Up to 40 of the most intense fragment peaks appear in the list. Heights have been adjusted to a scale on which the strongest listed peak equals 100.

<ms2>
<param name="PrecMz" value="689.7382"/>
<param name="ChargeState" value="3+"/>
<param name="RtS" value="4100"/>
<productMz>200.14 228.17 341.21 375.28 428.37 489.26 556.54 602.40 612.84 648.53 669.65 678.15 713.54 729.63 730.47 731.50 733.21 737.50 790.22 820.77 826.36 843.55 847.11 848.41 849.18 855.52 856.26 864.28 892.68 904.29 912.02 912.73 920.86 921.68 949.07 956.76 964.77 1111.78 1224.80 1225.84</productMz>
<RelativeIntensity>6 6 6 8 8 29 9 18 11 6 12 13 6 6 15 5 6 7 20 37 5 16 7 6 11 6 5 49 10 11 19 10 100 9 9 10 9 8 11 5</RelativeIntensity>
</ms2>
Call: [+57.0215]-GLLSPLVNLFILQLNNNK - low
Peak identities: 920.86: y16^2 | 864.28: y15^2 | 820.77: y14^2 | 489.26: y4 | 790.22: b14^2 | 602.40: y5 | 843.55: y7 | 730.47: y6 | 669.65: b12^2 | 1224.80: b11 | 612.84: b11^2 | 904.29: b16^2 | 956.76: y8 | 964.77: b9 | 556.54: b10^2 | 1111.78: b10 | 375.28: y3 | 428.37: b4 | 737.50: b7 | 847.11: b15^2 | 713.54: y6-NH3 | 341.21: b3 | 200.14: a2 | 228.17: b2 | 1225.84: b11 13C | 731.50: y6 13C

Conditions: Origin (species): Homo sapiens. The sample: clinical group: normal disc. Peptides were produced with trypsin as the protease. The fragmentation method was CID, and the measurements were made on LTQ Orbitrap Velos. Fragment tolerance: 0.5 m/z.